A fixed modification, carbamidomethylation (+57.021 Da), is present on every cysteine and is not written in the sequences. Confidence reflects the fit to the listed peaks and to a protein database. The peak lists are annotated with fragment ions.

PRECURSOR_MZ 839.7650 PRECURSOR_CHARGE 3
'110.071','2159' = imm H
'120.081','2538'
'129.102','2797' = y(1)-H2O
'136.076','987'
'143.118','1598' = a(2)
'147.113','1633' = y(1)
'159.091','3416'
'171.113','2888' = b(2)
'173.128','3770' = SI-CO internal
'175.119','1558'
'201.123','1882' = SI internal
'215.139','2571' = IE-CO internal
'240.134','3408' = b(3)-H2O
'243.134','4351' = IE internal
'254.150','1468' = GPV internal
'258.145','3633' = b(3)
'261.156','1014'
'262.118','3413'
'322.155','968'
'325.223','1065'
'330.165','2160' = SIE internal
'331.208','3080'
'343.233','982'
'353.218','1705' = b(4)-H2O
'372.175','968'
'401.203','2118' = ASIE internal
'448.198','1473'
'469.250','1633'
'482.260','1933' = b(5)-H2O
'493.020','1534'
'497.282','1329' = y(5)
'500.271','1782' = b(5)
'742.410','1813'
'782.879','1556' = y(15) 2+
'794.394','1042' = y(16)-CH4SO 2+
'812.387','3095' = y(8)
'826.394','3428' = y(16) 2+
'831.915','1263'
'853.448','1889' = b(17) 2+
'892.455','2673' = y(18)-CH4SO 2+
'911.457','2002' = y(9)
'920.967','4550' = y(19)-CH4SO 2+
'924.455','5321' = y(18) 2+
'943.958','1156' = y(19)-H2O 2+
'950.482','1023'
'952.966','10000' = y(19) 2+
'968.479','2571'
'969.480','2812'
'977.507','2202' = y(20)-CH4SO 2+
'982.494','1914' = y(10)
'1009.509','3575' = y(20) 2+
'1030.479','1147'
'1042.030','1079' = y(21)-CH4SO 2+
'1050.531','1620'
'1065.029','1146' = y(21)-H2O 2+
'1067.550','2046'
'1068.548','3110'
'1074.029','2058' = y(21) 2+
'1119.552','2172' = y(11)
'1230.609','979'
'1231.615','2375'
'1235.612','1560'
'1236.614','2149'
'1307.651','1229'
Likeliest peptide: VASIEIGPVSGQIM[+15.9949]HAVGEEGGHVK
Estimated probability: 0.99
Modifications: oxidation on M14
Error: +1.5 ppm
Share of listed intensity explained: 65%
Bonds covered: 14 of 24
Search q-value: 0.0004
Protein's organism: Homo sapiens
Observed mass: 2516.273 Da

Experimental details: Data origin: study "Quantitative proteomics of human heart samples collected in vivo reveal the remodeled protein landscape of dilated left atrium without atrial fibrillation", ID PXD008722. Species of origin: Homo sapiens. The sample: material: right atrium biopsy; clinical group: mitral valve regurgitation; fraction: 9. The proteins had been digested by trypsin. Spectra from Q Exactive, fragmentation method HCD.